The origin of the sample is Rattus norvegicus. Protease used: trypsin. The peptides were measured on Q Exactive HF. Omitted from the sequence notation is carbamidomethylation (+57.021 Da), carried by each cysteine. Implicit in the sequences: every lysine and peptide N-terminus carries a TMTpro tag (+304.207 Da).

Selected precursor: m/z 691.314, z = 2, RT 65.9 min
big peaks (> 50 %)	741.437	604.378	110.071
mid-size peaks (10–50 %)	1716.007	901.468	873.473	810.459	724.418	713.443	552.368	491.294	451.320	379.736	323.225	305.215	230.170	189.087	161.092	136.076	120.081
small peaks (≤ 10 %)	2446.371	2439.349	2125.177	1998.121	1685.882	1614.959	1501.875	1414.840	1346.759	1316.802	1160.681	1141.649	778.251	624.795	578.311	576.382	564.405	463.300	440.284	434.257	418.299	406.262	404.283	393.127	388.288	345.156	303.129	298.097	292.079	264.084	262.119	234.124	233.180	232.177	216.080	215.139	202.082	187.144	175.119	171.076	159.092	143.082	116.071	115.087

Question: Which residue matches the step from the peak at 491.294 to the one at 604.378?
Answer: With a residue mass of 113.084, leucine or isoleucine (L/I) matches the gap of 113.084.

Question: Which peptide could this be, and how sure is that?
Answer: WLHCMTDD, strong, 95%

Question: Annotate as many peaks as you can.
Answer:
  110.071 immonium H
  159.092 immonium W
  305.215 tag ion
  393.127 internal CMT
  463.300 a1
  491.294 b1
  576.382 a2
  604.378 b2
  624.795 b7²⁺
  713.443 a3
  741.437 b3
  778.251 y6
  873.473 a4
  901.468 b4

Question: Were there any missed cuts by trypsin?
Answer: Zero.

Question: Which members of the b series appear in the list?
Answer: b1, b2, b3, b4 and b7.

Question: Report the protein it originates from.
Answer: NADH dehydrogenase [ubiquinone] 1 alpha subcomplex subunit 12 (Ndufa12, F1LXA0), residues 93 to 100 (other genes whose proteins hold it: 1).

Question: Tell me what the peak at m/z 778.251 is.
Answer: The peak at m/z 778.251 is assigned to y6, which represents the last 6 residues (HCMTDD), charge 1+.